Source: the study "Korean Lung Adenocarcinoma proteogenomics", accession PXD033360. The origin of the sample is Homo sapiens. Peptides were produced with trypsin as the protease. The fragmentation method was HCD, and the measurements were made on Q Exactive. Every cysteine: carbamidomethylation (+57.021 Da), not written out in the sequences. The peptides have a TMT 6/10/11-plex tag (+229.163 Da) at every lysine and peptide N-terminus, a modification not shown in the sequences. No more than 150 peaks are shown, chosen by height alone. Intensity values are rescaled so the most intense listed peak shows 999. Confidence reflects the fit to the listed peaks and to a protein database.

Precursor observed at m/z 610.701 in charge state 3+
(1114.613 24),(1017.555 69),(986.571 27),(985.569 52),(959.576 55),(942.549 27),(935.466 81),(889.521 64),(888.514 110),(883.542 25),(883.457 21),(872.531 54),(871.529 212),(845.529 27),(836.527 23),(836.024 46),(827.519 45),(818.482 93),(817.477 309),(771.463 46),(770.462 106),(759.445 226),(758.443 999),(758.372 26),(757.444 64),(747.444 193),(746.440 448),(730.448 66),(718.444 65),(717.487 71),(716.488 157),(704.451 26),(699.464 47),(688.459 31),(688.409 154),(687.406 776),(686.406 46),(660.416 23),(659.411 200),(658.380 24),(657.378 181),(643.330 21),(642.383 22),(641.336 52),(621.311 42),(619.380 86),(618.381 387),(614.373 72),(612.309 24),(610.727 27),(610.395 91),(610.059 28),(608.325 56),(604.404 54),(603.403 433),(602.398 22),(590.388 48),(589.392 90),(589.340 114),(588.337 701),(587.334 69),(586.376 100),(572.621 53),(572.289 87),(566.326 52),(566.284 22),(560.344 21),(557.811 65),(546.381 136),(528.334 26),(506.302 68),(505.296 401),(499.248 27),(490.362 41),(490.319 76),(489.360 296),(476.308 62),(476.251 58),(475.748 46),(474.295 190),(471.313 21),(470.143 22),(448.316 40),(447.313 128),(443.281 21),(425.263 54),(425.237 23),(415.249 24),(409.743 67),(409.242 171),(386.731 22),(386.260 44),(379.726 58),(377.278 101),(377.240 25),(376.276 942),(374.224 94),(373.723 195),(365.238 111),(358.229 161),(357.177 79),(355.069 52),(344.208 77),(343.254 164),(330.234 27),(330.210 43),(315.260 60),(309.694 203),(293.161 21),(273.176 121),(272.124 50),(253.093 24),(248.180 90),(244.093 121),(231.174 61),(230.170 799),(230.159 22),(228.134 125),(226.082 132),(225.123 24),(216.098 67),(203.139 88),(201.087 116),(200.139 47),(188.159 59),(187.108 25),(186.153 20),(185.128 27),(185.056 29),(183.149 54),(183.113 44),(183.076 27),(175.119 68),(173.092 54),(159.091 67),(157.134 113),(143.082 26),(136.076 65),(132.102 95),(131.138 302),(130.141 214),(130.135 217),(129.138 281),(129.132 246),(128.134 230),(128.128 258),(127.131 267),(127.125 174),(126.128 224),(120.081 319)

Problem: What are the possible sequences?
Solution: LMNVAINELNIK
ID confidence: 0.99

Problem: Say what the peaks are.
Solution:
ion	m/z
reporter	126.128
reporter	127.125
reporter	127.131
reporter	128.128
reporter	128.134
reporter	129.132
reporter	129.138
reporter	130.135
reporter	130.141
reporter	131.138
cleaved tag	230.170
cleaved tag M+1	231.174
a1	315.260
b1	343.254
int INE	357.177
y1	376.276
y1 M+1	377.278
b2	474.295
y2	489.360
y2 M+1	490.362
a3	560.344
y3-NH3	586.376
b3	588.337
b3 M+1	589.340
y3	603.403
y3 M+1	604.404
a4	659.411
a4 M+1	660.416
b4	687.406
b4 M+1	688.409
y4-NH3	699.464
y4	716.488
y4 M+1	717.487
a5	730.448
b5	758.443
b5 M+1	759.445
y5-H2O	827.519
y5	845.529
b6	871.529
b6 M+1	872.531
y6-NH3	942.549
y6	959.576
b7	985.569
b7 M+1	986.571
b8	1114.613

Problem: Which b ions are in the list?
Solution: b1, b2, b3, b4, b5, b6, b7 and b8.